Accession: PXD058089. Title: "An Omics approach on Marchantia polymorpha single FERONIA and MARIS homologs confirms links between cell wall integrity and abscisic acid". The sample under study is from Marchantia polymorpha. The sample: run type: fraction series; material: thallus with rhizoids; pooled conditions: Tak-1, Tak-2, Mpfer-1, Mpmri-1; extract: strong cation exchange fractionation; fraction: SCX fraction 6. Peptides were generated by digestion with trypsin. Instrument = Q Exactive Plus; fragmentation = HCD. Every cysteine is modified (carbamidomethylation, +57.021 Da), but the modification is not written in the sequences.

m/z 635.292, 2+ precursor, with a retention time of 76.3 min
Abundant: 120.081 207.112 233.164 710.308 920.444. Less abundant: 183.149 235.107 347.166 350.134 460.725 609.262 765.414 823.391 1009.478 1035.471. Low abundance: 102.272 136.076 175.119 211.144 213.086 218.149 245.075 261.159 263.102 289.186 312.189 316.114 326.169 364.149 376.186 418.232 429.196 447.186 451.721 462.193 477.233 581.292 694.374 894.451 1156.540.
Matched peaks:
120.081: Imm-F
175.119: y(1)
183.149: int(PI-CO)
207.112: a(2)
211.144: int(PI)
213.086: int(DP)
235.107: b(2)
263.102: int(FD)
312.189: int(PIT)
326.169: int(DPI)
347.166: y(3)
350.134: b(3)
364.149: int(TFD)
447.186: b(4)
451.721: y(8)-H2O(2+)
460.725: y(8)(2+)
462.193: y(4)
477.233: int(ITFD)
609.262: y(5)
710.308: y(6)
823.391: y(7)
920.444: y(8)
1035.471: y(9)
Plausible peptides:
* SFDPITFDGDR	0.99
Formula: C56H80N14O20; Monoisotopic mass: 1268.5673 Da; Bond coverage: 8 of 10
Probable second peptide in the scan: LFDEALYEAAK [z=2] - y(2) 218.149, b(2) 261.159, y(3) 289.186, b(3) 376.186, y(4) 418.232, y(5) 581.292, y(6) 694.374, y(7) 765.414, y(8) 894.451, y(9) 1009.478